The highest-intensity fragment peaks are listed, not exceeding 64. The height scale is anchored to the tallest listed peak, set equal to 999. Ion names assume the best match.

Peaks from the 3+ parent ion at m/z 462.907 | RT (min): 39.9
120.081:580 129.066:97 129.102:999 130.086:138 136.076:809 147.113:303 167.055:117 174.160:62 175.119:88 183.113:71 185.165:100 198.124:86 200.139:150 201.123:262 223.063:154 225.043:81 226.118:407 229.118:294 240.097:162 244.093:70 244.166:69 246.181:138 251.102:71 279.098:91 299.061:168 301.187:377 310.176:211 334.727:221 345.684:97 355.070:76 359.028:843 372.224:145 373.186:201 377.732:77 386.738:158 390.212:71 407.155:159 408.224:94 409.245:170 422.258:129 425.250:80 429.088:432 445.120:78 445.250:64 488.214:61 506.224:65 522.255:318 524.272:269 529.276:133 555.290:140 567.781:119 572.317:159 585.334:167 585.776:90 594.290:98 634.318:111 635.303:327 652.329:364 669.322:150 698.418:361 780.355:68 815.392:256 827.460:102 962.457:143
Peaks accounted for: 147.113 = y1 | 246.181 = y2 | 409.245 = y3 | 524.272 = y4 | 652.329 = y5 | 815.392 = y6 | 962.457 = y7 | 594.290 = y9(2+) | 200.139 = b2 | 425.250 = b4 | 572.317 = b5 | 129.102 = y1-H2O | 130.086 = y1-NH3 | 634.318 = y5-H2O | 635.303 = y5-NH3 | 585.776 = y9-NH3(2+) | 183.113 = b2-NH3 | 408.224 = b4-NH3 | 555.290 = b5-NH3 | 373.186 = internal-PQF | 407.155 = internal-YQD | 506.224 = internal-QDYV | 120.081 = immonium F | 136.076 = immonium Y
Interpretation: AKPQFYQDYVK [0.99]
Modifications: none
Chemical formula: C66H95N15O18
Monoisotopic mass: 1385.6980 Da
Intensity explained: 46%
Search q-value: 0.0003
From protein: NAD-specific glutamate dehydrogenase (GDH2, A0A1D8PI00)
Observed mass: 1385.699 Da

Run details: Source species: Candida albicans. Biofilm EVs (20 µg protein) lysed in SDS with sonication, TCA precipitated, SP3 bead cleanup, DTT/IAA, Trypsin/Lys-C digestion; nanoLC (PepMap C18) coupled to Q Exactive, data-dependent MS/MS, Mascot search against Swiss-Prot Fungi. Recorded for this sample: strain: SC5314; material: biofilm-derived extracellular vesicles; medium: RPMI 1640 with HEPES; time: 48 h biofilm growth. Cleaved with trypsin. The measurements were made on Q Exactive HF.